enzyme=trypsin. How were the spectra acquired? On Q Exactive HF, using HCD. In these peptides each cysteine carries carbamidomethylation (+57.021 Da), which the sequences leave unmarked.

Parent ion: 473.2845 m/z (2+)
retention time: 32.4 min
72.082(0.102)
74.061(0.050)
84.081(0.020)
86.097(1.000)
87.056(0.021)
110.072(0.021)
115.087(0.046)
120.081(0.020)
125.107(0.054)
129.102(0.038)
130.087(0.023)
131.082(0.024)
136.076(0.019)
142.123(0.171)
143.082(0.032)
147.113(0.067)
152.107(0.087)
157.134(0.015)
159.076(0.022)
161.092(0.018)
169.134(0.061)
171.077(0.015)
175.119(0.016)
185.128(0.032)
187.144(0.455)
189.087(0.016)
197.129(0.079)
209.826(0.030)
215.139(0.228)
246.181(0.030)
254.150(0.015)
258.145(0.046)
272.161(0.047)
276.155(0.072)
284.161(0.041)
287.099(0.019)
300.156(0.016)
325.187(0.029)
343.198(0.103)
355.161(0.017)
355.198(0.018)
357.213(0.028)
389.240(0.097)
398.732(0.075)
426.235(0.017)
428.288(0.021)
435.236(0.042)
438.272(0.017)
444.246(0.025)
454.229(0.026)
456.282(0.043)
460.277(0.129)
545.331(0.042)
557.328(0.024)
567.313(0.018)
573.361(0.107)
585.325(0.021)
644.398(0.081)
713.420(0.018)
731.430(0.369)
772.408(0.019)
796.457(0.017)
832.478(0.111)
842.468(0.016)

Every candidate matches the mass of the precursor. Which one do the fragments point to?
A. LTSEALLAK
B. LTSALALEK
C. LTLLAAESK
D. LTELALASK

Best fit: B
The counts of b and y ions that match are 5 for A, 10 for B, 4 for C and 4 for D.

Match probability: 99%
Explained peaks:
m/z 147.113: y1+
m/z 276.155: y2+
m/z 389.240: y3+
m/z 460.277: y4+
m/z 573.361: y5+
m/z 644.398: y6+
m/z 731.430: y7+
m/z 832.478: y8+
m/z 215.139: b2+
m/z 557.328: b6+
m/z 129.102: y1-H2O+
m/z 130.087: y1-NH3+
m/z 258.145: y2-H2O+
m/z 713.420: y7-H2O+
m/z 357.213: y7-H2O++
m/z 197.129: b2-H2O+
m/z 284.161: b3-H2O+
m/z 355.198: b4-H2O+
m/z 187.144: a2+
m/z 131.082: int SA-CO
m/z 157.134: int AL-CO
m/z 159.076: int SA
m/z 161.092: int TS-CO
m/z 171.077: int TS-H2O
m/z 185.128: int AL
m/z 189.087: int TS
m/z 254.150: int SAL-H2O
m/z 272.161: int SAL
m/z 343.198: int SALA
m/z 74.061: imm T
m/z 84.081: imm K-NH3
m/z 86.097: imm L/I